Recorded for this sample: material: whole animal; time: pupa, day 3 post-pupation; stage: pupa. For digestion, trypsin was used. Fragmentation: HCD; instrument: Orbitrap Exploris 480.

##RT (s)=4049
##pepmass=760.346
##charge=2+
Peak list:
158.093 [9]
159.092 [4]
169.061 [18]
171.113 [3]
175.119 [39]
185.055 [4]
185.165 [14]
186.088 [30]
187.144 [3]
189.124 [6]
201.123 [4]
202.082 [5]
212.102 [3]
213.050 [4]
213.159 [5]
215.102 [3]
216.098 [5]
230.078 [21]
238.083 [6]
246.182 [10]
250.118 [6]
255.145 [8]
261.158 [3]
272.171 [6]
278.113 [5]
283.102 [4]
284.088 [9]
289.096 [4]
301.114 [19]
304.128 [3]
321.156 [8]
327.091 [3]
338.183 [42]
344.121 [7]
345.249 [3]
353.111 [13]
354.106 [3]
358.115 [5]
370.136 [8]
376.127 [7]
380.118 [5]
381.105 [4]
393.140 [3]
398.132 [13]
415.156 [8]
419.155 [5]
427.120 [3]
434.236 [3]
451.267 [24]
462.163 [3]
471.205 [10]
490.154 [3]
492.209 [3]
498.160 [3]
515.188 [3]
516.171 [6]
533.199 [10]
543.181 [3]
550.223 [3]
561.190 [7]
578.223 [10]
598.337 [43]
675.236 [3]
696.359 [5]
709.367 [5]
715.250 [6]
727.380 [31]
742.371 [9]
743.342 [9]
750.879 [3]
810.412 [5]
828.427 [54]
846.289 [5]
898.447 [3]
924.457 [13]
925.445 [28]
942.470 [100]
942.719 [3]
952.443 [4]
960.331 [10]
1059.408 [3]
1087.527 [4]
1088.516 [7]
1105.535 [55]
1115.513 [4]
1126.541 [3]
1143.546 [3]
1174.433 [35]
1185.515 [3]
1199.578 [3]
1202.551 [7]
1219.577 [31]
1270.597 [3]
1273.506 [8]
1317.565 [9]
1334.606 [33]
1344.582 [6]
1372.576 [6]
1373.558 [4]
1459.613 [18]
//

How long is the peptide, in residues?
It contains 12 residues.

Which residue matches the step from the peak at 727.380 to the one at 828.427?
Difference 101.047, in line with threonine (T) (residue mass 101.048).

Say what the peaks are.
  175.119 y1
  338.183 y2
  451.267 y3
  598.337 y4
  727.380 y5
  828.427 y6
  942.470 y7
  1105.535 y8
  1219.577 y9
  1334.606 y10
  186.088 b2
  301.114 b3
  415.156 b4
  578.223 b5
  321.156 y2-NH3
  709.367 y5-H2O
  810.412 y6-H2O
  924.457 y7-H2O
  925.445 y7-NH3
  1087.527 y8-H2O
  1088.516 y8-NH3
  1202.551 y9-NH3
  169.061 b2-NH3
  283.102 b3-H2O
  284.088 b3-NH3
  398.132 b4-NH3
  561.190 b5-NH3
  675.236 b6-NH3
  158.093 a2
  550.223 a5
  202.082 int(ND-CO)
  216.098 int(NT)
  230.078 int(ND)
  250.118 int(NY-CO)
  261.158 int(FI)
  278.113 int(NY)
  344.121 int(NDN)
  393.140 int(DNY)
  492.209 int(NTEF)

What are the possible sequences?
  ANDNYNTEFIYR, 0.99

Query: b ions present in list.
b2, b3, b4 and b5.

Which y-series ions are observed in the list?
y1, y2, y3, y4, y5, y6, y7, y8, y9 and y10.

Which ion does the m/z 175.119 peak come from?
m/z 175.119 = y1; the last residue (R), charge 1+.